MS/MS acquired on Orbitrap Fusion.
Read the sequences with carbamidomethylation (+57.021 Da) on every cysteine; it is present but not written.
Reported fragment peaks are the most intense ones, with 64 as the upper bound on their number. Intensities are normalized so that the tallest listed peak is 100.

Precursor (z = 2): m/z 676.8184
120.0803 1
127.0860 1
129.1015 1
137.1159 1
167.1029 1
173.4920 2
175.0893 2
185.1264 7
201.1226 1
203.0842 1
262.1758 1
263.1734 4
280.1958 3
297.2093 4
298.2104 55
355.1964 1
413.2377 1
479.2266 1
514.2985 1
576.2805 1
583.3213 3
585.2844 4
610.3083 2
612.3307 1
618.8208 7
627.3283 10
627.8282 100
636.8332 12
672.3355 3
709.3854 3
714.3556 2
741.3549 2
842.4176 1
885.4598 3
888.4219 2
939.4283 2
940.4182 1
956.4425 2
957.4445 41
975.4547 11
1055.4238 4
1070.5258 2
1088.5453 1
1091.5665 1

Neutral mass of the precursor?
Multiplying (m/z − 1.00728) by 2 gives a neutral mass of 1351.622 Da.

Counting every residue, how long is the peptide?
10 residues.

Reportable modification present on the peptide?
Yes. Modification list: a heavy SILAC label on R2, phosphorylation on S5 and a heavy SILAC label on R10.

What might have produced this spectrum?
LR[Label:13C(6)15N(4)]SFS[Phospho]MQDLR[Label:13C(6)15N(4)] (secure, 98%)

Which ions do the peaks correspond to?
120.0803: immonium F
185.1264: y1
263.1734: b2-17
280.1958: y2-18
298.2104: y2
413.2377: y3
479.2266: b8-98^2+
514.2985: b4
583.3213: b5-98
627.8282: prec-98^2+
672.3355: y5
714.3556: b6-98
741.3549: y6-98
842.4176: b7-98
888.4219: y7-98
957.4445: b8-98
975.4547: y8-98
1055.4238: b8
1070.5258: b9-98

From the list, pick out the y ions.
y1, y2, y3 and y5.

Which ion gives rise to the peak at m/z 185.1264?
m/z 185.1264 is identified as y1, representing the last residue (R), charge 1+.